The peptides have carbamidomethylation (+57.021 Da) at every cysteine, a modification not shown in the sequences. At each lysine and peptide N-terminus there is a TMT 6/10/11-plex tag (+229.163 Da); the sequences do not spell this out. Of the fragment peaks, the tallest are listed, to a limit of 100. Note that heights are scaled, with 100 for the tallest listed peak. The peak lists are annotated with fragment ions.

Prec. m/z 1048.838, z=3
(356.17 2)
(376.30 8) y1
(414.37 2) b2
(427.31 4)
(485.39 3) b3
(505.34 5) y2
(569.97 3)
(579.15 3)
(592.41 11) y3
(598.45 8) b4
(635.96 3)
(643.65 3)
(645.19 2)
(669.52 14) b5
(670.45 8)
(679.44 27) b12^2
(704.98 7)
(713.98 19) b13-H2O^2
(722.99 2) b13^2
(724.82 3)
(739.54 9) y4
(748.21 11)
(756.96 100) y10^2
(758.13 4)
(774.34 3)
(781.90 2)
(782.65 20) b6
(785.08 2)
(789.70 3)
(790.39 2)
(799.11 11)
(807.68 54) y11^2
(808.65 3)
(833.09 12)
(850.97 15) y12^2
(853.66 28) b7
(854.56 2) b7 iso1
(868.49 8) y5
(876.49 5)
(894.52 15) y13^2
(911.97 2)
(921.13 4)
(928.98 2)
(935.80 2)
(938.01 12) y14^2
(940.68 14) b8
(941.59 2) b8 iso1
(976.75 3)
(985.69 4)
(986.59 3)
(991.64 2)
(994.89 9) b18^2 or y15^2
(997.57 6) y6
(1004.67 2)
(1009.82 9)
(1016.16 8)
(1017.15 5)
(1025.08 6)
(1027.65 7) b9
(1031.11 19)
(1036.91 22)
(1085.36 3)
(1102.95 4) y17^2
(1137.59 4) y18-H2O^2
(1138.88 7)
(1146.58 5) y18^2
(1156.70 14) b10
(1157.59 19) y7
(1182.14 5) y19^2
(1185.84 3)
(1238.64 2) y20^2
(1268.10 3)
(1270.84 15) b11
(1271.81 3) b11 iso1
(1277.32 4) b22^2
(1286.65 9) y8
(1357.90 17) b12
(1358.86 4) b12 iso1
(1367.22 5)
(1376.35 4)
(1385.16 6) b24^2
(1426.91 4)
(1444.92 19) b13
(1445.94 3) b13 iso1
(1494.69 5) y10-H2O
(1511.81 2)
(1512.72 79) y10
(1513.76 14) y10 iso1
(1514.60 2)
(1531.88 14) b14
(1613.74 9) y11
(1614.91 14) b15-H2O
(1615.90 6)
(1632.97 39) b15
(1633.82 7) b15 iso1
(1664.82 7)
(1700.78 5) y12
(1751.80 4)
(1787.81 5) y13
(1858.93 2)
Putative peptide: LAALALASSENSSSTPEECEEM[+15.9949]SEK
Assignment confidence: 0.99
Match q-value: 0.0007
Order not fixed by the main ion series: L1-A2, P16-E17

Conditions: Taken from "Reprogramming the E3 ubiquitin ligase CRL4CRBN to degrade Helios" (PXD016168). Organism: Homo sapiens. Sample details: run type: fraction series; strain: Jurkat; material: cells; health: T-cell acute lymphoblastic leukemia cell line; time: 4 hours; tmt channels: vehicle (DMSO) x3, ALV1 1 µM, ALV2 1 µM; fraction: 16. Enzyme used for proteolysis: trypsin. Instrument = Orbitrap Fusion Lumos; fragmentation = CID. Expect fragment mass errors of up to 0.5 m/z.